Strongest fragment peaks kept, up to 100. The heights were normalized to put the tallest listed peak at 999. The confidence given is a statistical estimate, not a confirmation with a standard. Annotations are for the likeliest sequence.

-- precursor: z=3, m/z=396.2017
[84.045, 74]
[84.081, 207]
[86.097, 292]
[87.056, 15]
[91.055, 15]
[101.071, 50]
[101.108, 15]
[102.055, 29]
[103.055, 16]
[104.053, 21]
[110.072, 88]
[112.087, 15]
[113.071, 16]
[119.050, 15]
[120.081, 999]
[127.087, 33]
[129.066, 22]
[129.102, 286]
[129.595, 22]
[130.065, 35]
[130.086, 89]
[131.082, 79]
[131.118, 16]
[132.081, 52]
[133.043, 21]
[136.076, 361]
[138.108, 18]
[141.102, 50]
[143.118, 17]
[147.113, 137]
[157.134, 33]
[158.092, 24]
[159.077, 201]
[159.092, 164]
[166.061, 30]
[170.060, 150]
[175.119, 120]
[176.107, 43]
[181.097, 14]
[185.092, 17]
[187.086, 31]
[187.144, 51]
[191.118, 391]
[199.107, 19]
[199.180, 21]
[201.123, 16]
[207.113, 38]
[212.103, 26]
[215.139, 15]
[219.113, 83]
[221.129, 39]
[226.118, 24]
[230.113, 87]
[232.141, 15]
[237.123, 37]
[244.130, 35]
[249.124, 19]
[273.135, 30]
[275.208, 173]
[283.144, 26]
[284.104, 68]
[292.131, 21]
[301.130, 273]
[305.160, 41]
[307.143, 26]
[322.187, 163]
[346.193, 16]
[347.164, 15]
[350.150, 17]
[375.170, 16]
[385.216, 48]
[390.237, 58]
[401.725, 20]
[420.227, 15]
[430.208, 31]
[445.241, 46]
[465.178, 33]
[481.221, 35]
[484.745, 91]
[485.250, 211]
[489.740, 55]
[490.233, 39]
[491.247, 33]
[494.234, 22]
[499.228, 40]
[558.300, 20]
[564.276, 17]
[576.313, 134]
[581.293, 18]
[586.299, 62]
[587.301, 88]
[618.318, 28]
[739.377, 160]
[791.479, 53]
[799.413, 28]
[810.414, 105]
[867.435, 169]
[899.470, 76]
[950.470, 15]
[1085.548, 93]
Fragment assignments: {"y1 +K": 147.113, "y2 +K": 275.208, "y2++": 138.108, "y3 +D": 390.237, "y4 +W": 576.313, "y5 +Y": 739.377, "y6 +A": 810.414, "y7 +G": 867.435, "y8++ +T": 484.745, "b2 +AF": 219.113, "y1-H2O": 129.102, "y1-NH3": 130.086, "y2-NH3++": 129.595, "y4-H2O": 558.300, "y8-H2O": 950.470, "b5-H2O": 430.208, "a2": 191.118, "internal-GA-CO": 101.071, "internal-GA": 129.066, "internal-TG-CO": 131.082, "internal-TG": 159.077, "internal-TGA-H2O": 212.103, "internal-FT-CO": 221.129, "internal-TGA": 230.113, "internal-DK": 244.130, "internal-FT": 249.124, "internal-GAY": 292.131, "internal-YW": 350.150, "internal-YWD": 465.178, "imm(K-NH3)": 84.081, "imm(K)": 101.108, "imm(F)": 120.081, "imm(Y)": 136.076, "imm(W)": 159.092}
Rank 1: AFTGAYWDKK - 0.99
Mods: none; Explained intensity: 57%; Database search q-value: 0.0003; Protein's organism: Nematostella vectensis; Order taken from the database: A1-F2

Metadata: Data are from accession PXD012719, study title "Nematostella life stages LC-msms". Organism: Nematostella vectensis. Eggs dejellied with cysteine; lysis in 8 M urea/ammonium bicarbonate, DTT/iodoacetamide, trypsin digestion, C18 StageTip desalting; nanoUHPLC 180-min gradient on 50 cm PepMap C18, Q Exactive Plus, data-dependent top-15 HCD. Protease for the digest: trypsin. Peaks come from MaxQuant's processed lists, in which most multiply charged fragments are given as 1+.